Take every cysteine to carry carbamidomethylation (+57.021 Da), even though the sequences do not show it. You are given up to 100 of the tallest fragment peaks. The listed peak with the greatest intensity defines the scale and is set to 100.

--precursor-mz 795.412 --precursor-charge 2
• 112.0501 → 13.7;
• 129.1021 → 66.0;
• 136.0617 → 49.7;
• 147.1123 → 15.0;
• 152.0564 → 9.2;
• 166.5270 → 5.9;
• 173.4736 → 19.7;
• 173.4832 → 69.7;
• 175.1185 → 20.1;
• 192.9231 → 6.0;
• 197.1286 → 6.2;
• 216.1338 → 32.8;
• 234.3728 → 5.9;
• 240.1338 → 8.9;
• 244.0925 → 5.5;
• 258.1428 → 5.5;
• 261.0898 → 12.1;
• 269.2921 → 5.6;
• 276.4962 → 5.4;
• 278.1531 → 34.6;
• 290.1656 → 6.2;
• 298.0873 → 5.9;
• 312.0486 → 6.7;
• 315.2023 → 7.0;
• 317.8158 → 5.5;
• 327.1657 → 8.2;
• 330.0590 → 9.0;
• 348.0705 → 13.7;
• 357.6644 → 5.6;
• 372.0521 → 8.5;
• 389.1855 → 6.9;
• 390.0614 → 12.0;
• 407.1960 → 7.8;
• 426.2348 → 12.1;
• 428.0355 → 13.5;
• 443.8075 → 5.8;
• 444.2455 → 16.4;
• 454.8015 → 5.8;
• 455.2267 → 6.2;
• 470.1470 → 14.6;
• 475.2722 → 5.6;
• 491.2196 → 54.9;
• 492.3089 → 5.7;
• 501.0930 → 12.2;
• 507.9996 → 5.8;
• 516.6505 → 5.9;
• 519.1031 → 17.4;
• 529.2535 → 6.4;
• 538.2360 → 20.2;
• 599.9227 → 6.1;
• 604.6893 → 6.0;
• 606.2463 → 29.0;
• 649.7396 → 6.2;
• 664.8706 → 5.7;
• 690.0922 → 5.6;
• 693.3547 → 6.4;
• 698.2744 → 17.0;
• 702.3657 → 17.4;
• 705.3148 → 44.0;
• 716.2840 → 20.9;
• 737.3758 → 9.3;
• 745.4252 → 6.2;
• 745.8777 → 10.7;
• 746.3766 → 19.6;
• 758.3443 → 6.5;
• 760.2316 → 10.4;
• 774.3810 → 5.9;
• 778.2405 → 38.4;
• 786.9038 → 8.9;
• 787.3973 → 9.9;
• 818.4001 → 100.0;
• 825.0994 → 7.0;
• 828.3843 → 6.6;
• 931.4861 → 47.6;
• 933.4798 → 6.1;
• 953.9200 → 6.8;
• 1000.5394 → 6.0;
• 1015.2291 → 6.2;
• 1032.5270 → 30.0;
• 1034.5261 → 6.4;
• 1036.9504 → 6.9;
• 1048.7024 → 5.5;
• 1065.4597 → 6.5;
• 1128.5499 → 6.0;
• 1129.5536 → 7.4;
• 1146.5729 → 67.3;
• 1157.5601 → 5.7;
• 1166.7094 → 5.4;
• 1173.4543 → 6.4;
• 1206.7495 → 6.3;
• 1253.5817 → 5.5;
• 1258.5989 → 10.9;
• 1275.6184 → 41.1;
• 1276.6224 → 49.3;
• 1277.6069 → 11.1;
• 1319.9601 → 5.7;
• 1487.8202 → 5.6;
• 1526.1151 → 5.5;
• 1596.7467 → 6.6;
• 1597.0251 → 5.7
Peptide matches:
  VSKENTIIVDGSGDR [almost certain]
Modified residues: none; Share of listed intensity explained: 39%; Bond coverage: 11 of 14; Protein match: Chaperonin GroEL (groL, T0BTI8); Position in protein: 323-337; Taxon: Alicyclobacillus acidoterrestris; Residues the ladder does not order: G11-D14
What each peak is: 175.12 y1, 315.20 b3, 426.23 b4-H2O, 444.25 b4, 491.22 y5, 606.25 y6, 693.35 y13-H2O++, 702.37 y13++, 705.31 y7, 745.88 y14++, 786.90 parent-NH3++, 818.40 y8, 931.49 y9, 1032.53 y10, 1129.55 y11-NH3, 1146.57 y11, 1258.60 y12-NH3, 1275.62 y12, 1276.62 y12 iso1

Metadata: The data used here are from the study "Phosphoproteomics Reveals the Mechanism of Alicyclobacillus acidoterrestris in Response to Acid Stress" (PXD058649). The sample under study is from Alicyclobacillus acidoterrestris. The study asks how the juice-spoilage bacterium Alicyclobacillus acidoterrestris responds to acid stress at the level of protein phosphorylation. Log-phase cells were moved into medium at pH 2.0, 2.5, 3.0 or 4.0 (control) for 20 or 60 minutes and analysed by quantitative phosphoproteomics. Sample conditions: material: cells; medium: AAM medium. Cleavage enzyme: trypsin. Spectra were acquired by HCD fragmentation; the instrument was Q Exactive HF.